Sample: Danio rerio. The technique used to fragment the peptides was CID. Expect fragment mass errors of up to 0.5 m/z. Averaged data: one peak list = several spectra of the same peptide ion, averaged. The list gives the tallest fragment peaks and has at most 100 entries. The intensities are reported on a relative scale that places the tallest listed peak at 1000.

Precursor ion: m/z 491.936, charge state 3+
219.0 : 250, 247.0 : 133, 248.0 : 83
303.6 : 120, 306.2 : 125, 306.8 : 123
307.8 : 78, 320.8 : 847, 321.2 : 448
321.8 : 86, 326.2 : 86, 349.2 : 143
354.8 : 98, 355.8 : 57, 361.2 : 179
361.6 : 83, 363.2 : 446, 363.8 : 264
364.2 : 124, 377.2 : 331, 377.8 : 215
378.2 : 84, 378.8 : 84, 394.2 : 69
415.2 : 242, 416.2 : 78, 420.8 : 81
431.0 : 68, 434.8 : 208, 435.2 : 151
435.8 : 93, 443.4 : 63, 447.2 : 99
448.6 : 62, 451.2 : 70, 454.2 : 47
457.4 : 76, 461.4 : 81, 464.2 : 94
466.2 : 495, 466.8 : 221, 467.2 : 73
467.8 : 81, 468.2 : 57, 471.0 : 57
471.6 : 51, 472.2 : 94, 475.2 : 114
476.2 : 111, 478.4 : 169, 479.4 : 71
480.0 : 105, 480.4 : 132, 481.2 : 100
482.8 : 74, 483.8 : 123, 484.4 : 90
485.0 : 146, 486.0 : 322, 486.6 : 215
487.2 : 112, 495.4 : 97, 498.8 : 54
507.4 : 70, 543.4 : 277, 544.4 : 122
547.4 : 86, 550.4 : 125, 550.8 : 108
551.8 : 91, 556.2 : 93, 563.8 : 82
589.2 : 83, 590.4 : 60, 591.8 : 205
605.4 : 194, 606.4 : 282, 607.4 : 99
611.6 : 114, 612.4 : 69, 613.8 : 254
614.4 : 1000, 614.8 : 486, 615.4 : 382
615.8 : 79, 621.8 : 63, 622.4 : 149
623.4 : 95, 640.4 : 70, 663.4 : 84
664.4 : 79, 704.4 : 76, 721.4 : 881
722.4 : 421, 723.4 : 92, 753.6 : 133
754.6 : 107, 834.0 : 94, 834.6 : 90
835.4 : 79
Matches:
#1 FVKPAPIDQETTK, 0.99
Explained intensity: 36% | From protein: Serine--tRNA ligase, cytoplasmic (sars1, Q6DRC0) | Residues: 470-482 | Order taken from the database: F1-V2, P4-A5, T11-K13
Assigned peaks: 320.8 is b6^2; 349.2 is y3; 361.2 is y6^2; 377.2 is b7^2; 434.8 is b8^2; 466.2 is y8^2; 478.4 is y4; 479.4 is y4+i; 486.0 is p-H2O^3; 498.8 is b9^2; 543.4 is b5; 544.4 is b5+i; 550.4 is y10^2; 606.4 is y5; 607.4 is y5+i; 614.8 is y11^2; 640.4 is b6; 721.4 is y6; 722.4 is y6+i; 753.6 is b7; 834.6 is y7